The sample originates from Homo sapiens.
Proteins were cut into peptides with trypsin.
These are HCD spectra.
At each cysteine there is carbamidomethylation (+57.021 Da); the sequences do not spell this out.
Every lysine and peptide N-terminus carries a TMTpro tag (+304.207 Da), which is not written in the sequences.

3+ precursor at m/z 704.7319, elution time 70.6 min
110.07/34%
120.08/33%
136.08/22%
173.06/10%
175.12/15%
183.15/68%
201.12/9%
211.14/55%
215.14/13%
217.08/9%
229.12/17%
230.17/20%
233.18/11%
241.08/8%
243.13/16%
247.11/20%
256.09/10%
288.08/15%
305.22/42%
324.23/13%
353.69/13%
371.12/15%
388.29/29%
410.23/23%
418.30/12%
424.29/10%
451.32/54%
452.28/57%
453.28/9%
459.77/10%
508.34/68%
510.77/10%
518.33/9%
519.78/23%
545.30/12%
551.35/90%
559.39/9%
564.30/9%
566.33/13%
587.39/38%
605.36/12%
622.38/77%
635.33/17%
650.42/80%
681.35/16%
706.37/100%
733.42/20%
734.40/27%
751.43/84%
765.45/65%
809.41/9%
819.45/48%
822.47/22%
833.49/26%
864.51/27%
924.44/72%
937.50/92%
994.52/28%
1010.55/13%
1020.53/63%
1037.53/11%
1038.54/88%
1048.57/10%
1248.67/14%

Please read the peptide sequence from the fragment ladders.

The neutral mass is 2111.174 Da for the 3+ precursor at m/z 704.7319.

Reading from the C-terminal end, the y series starts at water plus a proton (19.018):
y1 451.32: +432.30 = K(+304.21)
y2 508.34: +57.02 = G
y3 622.38: +114.04 = N
y4 751.43: +129.05 = E
y5 864.51: +113.08 = L/I
End of the y ladder to MH+: 1247.67 = a stretch of undetermined residues

b series, read from the N-terminus, starting from a proton (1.007):
b1 452.28: +451.27 = F with the terminal +304.21
b2 551.35: +99.07 = V
b3 650.42: +99.07 = V
b4 765.45: +115.03 = D
b5 822.47: +57.02 = G
b6 937.50: +115.03 = D
b7 1038.54: +101.04 = T
b9 1248.67: +210.13 = a gap that fits L/I + P (order open)

Putting the steps together: FVVDGDT(210.13 Da)LENGK. This is not a full sequence. L = Leu or Ile.

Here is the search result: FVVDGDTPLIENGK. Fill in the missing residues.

- PL: calculated 210.137, observed 210.13
Peptide mass: 2111.176 Da (calculated).

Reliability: 99%
Labelled peaks: immonium F = 120.08 | internal DG = 173.06 | internal PL-CO = 183.15 | internal PL = 211.14 | internal IE-CO = 215.14 | internal DT = 217.08 | internal IE = 243.13 | internal DGD = 288.08 | tag ion = 305.22 | internal PLI = 324.23 | a(1) = 424.29 | y(1) = 451.32 | b(1) = 452.28 | y(2) = 508.34 | b(2) = 551.35 | y(3)-NH3 = 605.36 | y(3) = 622.38 | b(3) = 650.42 | y(4)-H2O = 733.42 | y(4)-NH3 = 734.40 | y(4) = 751.43 | b(4) = 765.45 | b(5) = 822.47 | y(5) = 864.51 | b(6) = 937.50 | a(7) = 1010.55 | b(7)-H2O = 1020.53 | b(7) = 1038.54 | b(9) = 1248.67